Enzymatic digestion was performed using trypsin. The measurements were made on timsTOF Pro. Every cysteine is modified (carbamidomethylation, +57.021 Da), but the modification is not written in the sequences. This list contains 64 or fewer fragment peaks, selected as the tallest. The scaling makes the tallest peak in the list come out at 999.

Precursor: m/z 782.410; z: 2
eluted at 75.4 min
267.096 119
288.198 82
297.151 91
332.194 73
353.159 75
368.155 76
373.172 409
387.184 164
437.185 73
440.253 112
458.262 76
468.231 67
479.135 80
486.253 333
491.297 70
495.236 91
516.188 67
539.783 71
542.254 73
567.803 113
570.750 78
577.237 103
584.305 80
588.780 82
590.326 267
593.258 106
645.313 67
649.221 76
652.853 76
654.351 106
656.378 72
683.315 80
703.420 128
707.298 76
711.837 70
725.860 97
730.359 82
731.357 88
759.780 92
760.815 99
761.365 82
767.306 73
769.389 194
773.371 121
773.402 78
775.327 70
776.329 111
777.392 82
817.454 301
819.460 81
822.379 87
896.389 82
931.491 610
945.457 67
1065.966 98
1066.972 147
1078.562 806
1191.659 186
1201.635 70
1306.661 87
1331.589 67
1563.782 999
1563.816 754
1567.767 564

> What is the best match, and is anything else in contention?
ASVDLFNNITNSLR
Assignment confidence: near certain, 99%

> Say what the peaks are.
y2 at 288.198, b4 at 373.172, a5 at 458.262, b5 at 486.253, y9^2 at 539.783, y5 at 590.326, y6 at 703.420, precursor-H2O^2 at 773.402, y7 at 817.454, y8 at 931.491, y9 at 1078.562, y10 at 1191.659, y11 at 1306.661, precursor at 1563.816